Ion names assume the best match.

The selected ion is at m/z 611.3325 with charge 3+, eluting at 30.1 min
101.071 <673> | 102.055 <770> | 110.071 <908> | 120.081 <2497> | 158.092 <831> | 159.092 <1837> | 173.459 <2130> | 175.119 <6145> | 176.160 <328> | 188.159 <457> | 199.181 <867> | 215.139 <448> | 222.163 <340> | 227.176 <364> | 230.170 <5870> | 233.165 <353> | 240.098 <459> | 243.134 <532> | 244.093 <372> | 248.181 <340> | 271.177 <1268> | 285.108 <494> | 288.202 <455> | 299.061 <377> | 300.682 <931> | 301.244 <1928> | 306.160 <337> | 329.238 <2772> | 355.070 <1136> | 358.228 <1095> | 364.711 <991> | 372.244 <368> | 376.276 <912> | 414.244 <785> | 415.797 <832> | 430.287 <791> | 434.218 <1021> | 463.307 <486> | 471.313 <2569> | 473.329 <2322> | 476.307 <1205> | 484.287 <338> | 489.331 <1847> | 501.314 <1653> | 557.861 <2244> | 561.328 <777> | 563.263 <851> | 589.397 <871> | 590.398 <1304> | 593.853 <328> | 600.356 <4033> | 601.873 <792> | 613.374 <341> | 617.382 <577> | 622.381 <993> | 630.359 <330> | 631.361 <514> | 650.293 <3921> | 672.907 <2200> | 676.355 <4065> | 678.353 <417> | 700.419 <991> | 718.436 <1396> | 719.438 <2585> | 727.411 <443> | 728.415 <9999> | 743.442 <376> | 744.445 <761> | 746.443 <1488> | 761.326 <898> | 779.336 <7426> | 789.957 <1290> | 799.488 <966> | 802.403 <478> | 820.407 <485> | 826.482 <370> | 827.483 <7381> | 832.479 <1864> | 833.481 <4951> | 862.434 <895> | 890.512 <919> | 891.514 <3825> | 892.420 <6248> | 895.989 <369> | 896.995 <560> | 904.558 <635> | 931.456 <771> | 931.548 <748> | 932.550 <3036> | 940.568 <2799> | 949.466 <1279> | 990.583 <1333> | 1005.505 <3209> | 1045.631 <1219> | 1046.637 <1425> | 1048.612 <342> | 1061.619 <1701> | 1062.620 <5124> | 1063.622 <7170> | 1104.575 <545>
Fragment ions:
- y1, 175.12
- y2, 306.16
- y3, 434.22
- y4, 563.26
- y5, 650.29
- y6, 779.34
- y7, 892.42
- y8, 1005.51
- y9, 1104.58
- b1, 358.23
- b2, 471.31
- b3, 600.36
- b4, 728.42
- b5, 827.48
- b6, 940.57
- y1-NH3, 158.09
- y6-H2O, 761.33
- a4, 700.42
- a5, 799.49
- Q immonium, 101.07
- E immonium, 102.06
- whole tag, 230.17
Leading candidate: [+229.1629]-QIEQVLIESEQMR
Est. probability: 99%
Modified residues: a TMT 6/10/11-plex tag on the N-terminus
Elemental formula: C75[13C]4H135N20[15N]O26S
Theoretical neutral mass: 1830.9712 Da
Share of listed intensity explained: 41%
Bonds covered: 12 of 12
Protein's organism: Homo sapiens
Precursor neutral mass: 1830.976 Da
Residues whose order the peaks leave open: none
Probable second peptide in the scan: [+229.1629]-VFLENVIR [z=2] - y2 288.20, b2 476.31, y4 501.31, y5 630.36, b4 718.44, y6 743.44, b5 832.48, y7 890.51, b6 931.55

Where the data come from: The analysed material came from Homo sapiens. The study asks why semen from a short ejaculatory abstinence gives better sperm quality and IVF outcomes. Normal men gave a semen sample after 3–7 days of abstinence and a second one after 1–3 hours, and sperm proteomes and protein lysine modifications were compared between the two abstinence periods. The sample: material: sperm from semen; clinical group: normal. Digestion of the proteins employed trypsin. The instrument in this experiment was Orbitrap Fusion; ions were fragmented by HCD.